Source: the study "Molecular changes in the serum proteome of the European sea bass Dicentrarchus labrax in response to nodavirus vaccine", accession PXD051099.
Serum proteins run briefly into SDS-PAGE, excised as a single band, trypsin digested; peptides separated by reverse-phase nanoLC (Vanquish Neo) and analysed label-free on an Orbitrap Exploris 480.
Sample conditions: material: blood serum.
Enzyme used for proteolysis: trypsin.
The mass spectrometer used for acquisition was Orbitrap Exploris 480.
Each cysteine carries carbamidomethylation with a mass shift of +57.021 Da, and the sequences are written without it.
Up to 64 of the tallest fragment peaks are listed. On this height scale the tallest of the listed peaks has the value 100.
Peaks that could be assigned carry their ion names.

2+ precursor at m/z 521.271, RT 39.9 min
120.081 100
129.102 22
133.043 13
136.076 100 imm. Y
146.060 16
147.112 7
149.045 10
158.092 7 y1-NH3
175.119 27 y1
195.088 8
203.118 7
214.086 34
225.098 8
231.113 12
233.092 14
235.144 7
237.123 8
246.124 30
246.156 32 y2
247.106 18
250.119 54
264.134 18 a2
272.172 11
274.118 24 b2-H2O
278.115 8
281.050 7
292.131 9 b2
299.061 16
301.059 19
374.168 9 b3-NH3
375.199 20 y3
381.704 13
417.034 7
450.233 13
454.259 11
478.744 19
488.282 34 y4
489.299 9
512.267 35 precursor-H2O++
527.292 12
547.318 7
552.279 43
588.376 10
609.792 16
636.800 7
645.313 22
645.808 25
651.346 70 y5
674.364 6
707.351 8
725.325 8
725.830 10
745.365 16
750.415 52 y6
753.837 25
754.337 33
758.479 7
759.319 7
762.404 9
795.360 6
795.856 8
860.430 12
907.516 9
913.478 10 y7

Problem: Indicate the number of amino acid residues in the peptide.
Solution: 8 residues in total.

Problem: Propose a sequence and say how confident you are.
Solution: QYVYLQ[+0.9840]AR
Est. probability: 99%

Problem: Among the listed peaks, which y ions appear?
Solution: y1, y2, y3, y4, y5, y6 and y7.

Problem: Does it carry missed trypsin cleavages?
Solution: No site was missed.